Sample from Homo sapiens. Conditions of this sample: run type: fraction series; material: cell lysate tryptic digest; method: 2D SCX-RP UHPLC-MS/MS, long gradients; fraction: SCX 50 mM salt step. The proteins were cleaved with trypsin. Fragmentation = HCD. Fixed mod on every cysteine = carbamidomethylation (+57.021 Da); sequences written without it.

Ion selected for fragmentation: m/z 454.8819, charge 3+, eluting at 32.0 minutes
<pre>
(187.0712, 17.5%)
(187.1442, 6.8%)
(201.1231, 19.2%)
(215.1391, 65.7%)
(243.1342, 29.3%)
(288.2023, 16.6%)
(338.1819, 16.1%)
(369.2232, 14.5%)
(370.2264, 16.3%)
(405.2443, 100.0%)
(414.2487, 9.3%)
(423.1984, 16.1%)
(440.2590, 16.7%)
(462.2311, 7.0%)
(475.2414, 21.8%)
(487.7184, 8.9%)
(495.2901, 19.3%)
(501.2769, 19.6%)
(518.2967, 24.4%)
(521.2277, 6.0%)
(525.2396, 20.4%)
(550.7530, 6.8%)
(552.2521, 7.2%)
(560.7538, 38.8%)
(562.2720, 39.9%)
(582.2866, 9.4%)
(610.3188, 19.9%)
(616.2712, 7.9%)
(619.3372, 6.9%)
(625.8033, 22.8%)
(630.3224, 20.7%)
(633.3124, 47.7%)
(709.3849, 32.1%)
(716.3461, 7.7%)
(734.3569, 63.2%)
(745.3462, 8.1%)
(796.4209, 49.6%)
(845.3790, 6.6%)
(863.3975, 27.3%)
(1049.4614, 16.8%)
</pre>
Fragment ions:
187.0712,GE internal
215.1391,a2
243.1342,b2
338.1819,y2
423.1984,y7-H2O^2
475.2414,y3
487.7184,y8-H2O^2
525.2396,y9^2
560.7538,y10^2
562.2720,y4
616.2712,y11-H2O^2
633.3124,y5
716.3461,y6-H2O
734.3569,y6
845.3790,y7-H2O
863.3975,y7
1049.4614,y9
Candidate sequences: {"LQ[Deamidated]AGEETASHYR": "secure"}
PTMs: deamidation on Q2
Precursor mass error: +2.0 ppm
Bonds covered: 8 of 11
From protein: Neurochondrin (NCDN, Q9UBB6)
Protein's organism: Homo sapiens
Neutral mass: 1361.624 Da
Stretches of unproven order: L1-Q2, G4-E5, Y11-R12